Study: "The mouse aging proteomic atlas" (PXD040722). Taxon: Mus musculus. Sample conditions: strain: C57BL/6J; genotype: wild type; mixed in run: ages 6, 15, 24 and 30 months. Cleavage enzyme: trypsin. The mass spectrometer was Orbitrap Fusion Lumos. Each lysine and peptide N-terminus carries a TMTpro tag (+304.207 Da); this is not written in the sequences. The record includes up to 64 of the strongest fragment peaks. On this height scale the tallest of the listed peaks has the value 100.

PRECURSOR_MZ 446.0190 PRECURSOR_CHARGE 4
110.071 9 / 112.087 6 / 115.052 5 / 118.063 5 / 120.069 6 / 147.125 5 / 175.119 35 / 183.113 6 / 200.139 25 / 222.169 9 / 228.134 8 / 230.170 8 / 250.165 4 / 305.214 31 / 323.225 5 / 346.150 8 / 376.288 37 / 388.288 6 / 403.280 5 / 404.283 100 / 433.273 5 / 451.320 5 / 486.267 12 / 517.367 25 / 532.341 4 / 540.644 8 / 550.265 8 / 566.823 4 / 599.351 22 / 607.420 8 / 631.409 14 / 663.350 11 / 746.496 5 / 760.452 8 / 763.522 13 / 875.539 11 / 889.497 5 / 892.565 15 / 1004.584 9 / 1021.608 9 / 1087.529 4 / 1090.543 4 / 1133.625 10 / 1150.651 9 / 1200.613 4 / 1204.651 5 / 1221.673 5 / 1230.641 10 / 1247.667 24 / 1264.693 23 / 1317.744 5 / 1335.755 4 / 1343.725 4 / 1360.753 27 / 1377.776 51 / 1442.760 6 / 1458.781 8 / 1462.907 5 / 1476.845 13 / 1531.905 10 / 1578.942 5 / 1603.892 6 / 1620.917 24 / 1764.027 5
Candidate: VLNEEERKR
ID confidence: almost certain, 99%
Modified residues: only the fixed ones
Share of listed intensity explained: 64%
Bond coverage: 8 of 8
Protein: Catalase (Cat, P24270)
Organism: Mus musculus
Peak identities: immonium R-NH3 (112.087) | y1 (175.119) | LN-CO internal (200.139) | LN internal (228.134) | cleaved tag (305.214) | a1 (376.288) | b1 (404.283) | b2 (517.367) | y6-H2O²⁺ (566.823) | y2 (607.420) | b3 (631.409) | y3-NH3 (746.496) | b4 (760.452) | y3 (763.522) | y4-NH3 (875.539) | b5 (889.497) | y4 (892.565) | y5-NH3 (1004.584) | y5 (1021.608) | y6-NH3 (1133.625) | y6 (1150.651) | y7-NH3 (1247.667) | y7 (1264.693) | y8-NH3 (1360.753) | y8 (1377.776)